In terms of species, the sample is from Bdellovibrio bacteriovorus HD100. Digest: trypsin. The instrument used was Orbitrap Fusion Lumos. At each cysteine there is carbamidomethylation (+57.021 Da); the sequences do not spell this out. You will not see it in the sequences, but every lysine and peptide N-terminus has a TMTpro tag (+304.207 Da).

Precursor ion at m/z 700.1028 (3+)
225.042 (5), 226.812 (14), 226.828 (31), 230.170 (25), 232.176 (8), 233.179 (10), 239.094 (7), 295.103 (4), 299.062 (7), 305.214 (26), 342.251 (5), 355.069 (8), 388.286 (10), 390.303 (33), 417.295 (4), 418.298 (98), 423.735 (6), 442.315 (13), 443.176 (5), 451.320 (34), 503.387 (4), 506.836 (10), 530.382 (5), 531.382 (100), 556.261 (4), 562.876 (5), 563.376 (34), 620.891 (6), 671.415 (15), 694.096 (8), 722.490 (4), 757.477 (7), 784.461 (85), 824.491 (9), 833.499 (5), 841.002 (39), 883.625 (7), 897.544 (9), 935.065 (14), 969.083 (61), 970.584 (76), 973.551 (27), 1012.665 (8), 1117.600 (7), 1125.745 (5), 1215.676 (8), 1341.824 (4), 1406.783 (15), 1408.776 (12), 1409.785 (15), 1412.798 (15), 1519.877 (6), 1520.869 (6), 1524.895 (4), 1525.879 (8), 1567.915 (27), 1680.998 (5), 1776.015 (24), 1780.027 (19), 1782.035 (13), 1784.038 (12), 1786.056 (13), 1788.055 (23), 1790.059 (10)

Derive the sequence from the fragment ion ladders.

The precursor sits at m/z 700.1028 with charge 3+, so the neutral mass is 2097.287 Da.

y ladder (C-terminus first), start = water + proton (19.018):
y1 451.320: +432.302 = K(+304.21)
y2 883.625: +432.305 = K(+304.21)
y3 1012.665: +129.040 = E
y4 1125.745: +113.080 = L/I
y6 1341.824: +216.079 = a gap that may be D + T, or E + S (this step gives no order)
y8 1567.915: +226.091 = a gap that may be E + P (this step gives no order)
y9 1680.998: +113.083 = L/I
The last y ion falls 417.30 short of MH+, which corresponds to L/I with the terminal +304.21

b ladder from the N-terminus, baseline proton = 1.007:
b1 418.298: +417.291 = L/I with the terminal +304.21
b2 531.382: +113.084 = L/I
b4 757.477: +226.095 = a gap that may be E + P (this step gives no order)
b6 973.551: +216.074 = a gap that may be D + T, or E + S (this step gives no order)
b8 1215.676: +242.125 = a gap that may be E + L/I (this step gives no order)
Step from the final b ion to the whole peptide (MH+ - H2O): 864.61 = a gap consistent with K(+304.21) + K(+304.21)

From these steps alone: LL{226.095}{216.074}LEKK. L is written for L/I.

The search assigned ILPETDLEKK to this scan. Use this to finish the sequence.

PE weighs 226.095, for the gap of 226.095.
TD weighs 216.075, for the gap of 216.074.
Peptide mass: 2097.287 Da (calculated).

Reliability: 99%
Peak assignments:
305.214,tag ion
390.303,a1
418.298,b1
442.315,y2 2+
443.176,PETD internal
451.320,y1
503.387,a2
506.836,y3 2+
531.382,b2
556.261,PETDL internal
563.376,y4 2+
620.891,y5 2+
671.415,y6 2+
694.096,prec-H2O 3+
757.477,b4
784.461,y8 2+
824.491,b9 2+
841.002,y9 2+
883.625,y2
973.551,b6
1012.665,y3
1125.745,y4
1215.676,b8
1341.824,y6
1567.915,y8
1680.998,y9